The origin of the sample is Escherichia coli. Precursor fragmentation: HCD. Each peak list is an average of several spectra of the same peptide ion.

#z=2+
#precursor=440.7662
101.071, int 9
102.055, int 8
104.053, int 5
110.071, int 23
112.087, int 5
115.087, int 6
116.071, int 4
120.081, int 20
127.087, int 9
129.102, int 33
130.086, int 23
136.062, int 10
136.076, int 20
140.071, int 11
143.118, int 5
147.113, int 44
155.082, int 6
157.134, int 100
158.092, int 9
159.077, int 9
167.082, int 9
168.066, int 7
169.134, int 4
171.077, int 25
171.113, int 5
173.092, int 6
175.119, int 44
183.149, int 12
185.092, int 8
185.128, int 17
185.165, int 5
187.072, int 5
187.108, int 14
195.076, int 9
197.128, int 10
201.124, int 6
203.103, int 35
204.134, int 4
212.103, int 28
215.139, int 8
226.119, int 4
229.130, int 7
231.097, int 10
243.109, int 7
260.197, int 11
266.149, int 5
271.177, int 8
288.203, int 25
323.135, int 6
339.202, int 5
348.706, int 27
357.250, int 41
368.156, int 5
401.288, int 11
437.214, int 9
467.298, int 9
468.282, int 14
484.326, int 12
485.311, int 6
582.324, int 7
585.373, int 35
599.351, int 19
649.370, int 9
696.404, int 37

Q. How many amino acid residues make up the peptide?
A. Its length is 8 residues.

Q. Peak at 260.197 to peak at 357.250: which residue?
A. A difference of 97.053 is observed; it matches proline (P), residue mass 97.053.

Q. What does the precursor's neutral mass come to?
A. A neutral mass of 879.518 Da follows from (m/z − 1.00728) × 2.

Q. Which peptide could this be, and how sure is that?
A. ALPNQPIK
Chance of being right: 99%

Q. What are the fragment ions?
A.
imm(Q)	101.071
y1-H2O	129.102
y1-NH3	130.086
y1	147.113
a2	157.134
b2	185.128
y2	260.197
QPI internal	339.202
y6^2+	348.706
y3	357.250
PNQP internal	437.214
y4-H2O	467.298
y4-NH3	468.282
y4	485.311
y5-NH3	582.324
y5	599.351
y6	696.404

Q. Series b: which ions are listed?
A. b2.

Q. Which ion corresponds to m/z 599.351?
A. The ion at m/z 599.351 is y5, corresponding to the last 5 residues (NQPIK), charge 1+.

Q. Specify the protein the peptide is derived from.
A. Alpha-2-macroglobulin (yfhM, P76578), residues 416 to 423.

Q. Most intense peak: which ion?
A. The peak at m/z 157.134 is the ion a2, which here means the first 2 residues (AL), charge 1+, minus CO.